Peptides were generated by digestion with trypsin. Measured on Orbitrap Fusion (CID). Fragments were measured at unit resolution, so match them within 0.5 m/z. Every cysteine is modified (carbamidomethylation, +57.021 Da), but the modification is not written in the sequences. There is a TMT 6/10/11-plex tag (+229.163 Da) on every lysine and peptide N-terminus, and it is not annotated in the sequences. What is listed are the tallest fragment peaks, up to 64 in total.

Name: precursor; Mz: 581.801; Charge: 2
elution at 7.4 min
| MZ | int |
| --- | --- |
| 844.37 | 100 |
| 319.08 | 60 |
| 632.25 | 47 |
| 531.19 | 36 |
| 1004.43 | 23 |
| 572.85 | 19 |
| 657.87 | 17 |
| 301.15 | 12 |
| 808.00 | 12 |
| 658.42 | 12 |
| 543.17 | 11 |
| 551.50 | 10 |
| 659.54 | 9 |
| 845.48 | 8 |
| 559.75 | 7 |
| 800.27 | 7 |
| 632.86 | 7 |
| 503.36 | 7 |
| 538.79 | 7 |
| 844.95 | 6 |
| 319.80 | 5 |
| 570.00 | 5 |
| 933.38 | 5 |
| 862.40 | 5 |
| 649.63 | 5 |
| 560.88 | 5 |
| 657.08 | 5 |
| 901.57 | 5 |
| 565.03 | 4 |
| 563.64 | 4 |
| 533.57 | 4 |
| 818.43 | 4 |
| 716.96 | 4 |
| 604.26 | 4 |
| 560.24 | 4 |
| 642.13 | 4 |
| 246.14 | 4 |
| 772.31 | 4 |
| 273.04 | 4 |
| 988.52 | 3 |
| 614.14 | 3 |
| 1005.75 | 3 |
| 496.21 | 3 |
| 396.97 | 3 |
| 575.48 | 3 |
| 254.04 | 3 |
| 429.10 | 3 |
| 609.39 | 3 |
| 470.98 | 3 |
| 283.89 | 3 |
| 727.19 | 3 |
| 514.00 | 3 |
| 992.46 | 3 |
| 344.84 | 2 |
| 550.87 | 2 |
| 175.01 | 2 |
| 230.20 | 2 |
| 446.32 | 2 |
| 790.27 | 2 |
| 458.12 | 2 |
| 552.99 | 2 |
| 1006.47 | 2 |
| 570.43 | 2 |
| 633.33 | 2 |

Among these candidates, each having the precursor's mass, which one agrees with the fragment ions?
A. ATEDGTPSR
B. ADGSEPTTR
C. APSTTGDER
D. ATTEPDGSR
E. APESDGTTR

Select D (ATTEPDGSR).

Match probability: 95%
Marked peaks:
* 175.01 = y1
* 319.08 = y3
* 531.19 = y5
* 862.40 = y8
* 301.15 = b1
* 503.36 = b3
* 632.25 = b4
* 844.37 = b6
* 988.52 = b8
* 604.26 = a4
* 572.85 = precursor-H2O(2+)